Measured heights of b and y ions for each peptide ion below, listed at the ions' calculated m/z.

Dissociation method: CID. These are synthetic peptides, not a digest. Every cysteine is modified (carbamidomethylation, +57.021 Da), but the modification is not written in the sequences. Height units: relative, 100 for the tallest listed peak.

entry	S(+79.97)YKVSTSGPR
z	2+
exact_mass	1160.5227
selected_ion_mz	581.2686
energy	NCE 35
m/z|Intensity|label
272.172|2|y2
329.193|12|y3
331.069|1|b2
416.225|45|y4
417.176|5|b7++
459.164|5|b3
497.769|78|y9++
517.273|19|y5
558.232|15|b4
604.305|68|y6
703.373|100|y7
831.468|4|y8
833.344|2|b7

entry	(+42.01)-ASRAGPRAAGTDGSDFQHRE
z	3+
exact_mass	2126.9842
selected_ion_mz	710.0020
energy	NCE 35
m/z|Intensity|label
304.162|2|y2
357.188|3|b3
358.677|1|y5++
369.704|2|b7++
405.222|1|b8++
441.220|3|y3
469.252|2|b10++
485.247|3|b5
488.218|3|y8++
519.776|2|b11++
569.279|4|y4
577.289|100|b12++
596.255|7|y10++
605.800|1|b13++
624.766|1|y11++
649.316|4|b14++
695.803|4|y13++
716.347|15|y5
780.363|2|b16++
822.380|2|y15++
831.374|4|y6
844.393|7|b17++
850.890|3|y16++
886.409|6|y17++
912.922|3|b18++
918.406|1|y7
975.428|26|y8
1090.455|1|y9

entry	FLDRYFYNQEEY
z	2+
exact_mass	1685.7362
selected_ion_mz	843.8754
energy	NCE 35
m/z|Intensity|label
311.124|3|y2
376.187|1|b3
421.713|4|b6++
440.166|3|y3
532.288|8|b4
560.267|1|b8++
568.225|7|y4
624.296|4|b9++
682.268|20|y5
688.817|15|b10++
695.351|17|b5
713.799|2|y10++
753.338|100|b11++
770.341|1|y11++
992.400|8|y7
1005.483|58|b7
1119.526|25|b8
1155.463|3|y8
1247.584|25|b9
1311.564|1|y9
1376.627|25|b10
1426.591|3|y10
1505.670|2|b11

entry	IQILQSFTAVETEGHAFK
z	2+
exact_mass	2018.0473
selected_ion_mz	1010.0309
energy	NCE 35
m/z|Intensity|label
294.181|2|y2
355.234|21|b3
365.218|6|y3
468.318|10|b4
502.277|7|y4
509.254|1|y9++
559.299|22|y5
596.377|8|b5
683.409|6|b6
688.341|13|y6
712.346|3|y13++
776.376|6|y14++
789.389|39|y7
827.925|2|b15++
830.477|8|b7
832.918|34|y15++
863.444|3|b16++
889.460|66|y16++
918.432|79|y8
931.525|8|b8
936.978|6|b17++
953.489|8|y17++
1017.500|36|y9
1088.537|54|y10
1101.630|13|b10
1189.585|81|y11
1230.673|7|b11
1331.721|3|b12
1336.653|49|y12
1423.685|100|y13
1460.763|4|b13
1517.785|4|b14
1551.744|45|y14
1654.844|11|b15
1664.828|26|y15
1725.881|11|b16
1777.912|12|y16
1872.949|3|b17

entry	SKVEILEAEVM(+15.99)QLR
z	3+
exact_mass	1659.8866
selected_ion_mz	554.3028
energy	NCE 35
m/z|Intensity|label
175.119|15|y1
216.134|9|b2
282.152|8|y4++
288.203|21|y2
315.203|3|b3
331.686|32|y5++
335.710|3|b6++
396.208|6|y6++
400.232|16|b7++
416.262|48|y3
431.726|42|y7++
435.750|17|b8++
444.245|13|b4
496.247|27|y8++
500.271|33|b9++
557.329|2|b5
563.297|100|y4
609.332|12|y10++
623.323|24|b11++
662.365|71|y5
670.413|36|b6
673.853|4|y11++
687.353|42|b12++
723.387|6|y12++
743.895|40|b13++
791.408|33|y6
799.456|40|b7
862.445|23|y7
870.493|17|b8
991.488|5|y8
999.536|27|b9
1098.604|5|b10

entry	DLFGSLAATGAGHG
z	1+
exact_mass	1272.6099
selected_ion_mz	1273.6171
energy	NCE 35
m/z|Intensity|label
398.178|10|y5
433.208|2|b4
499.226|40|y6
520.240|2|b5
570.263|45|y7
633.324|4|b6
641.300|38|y8
704.361|10|b7
754.384|13|y9
775.398|11|b8
841.416|14|y10
876.446|8|b9
898.438|37|y11
933.468|7|b10
1004.505|14|b11
1045.506|35|y12
1061.526|11|b12
1158.590|93|y13
1198.585|100|b13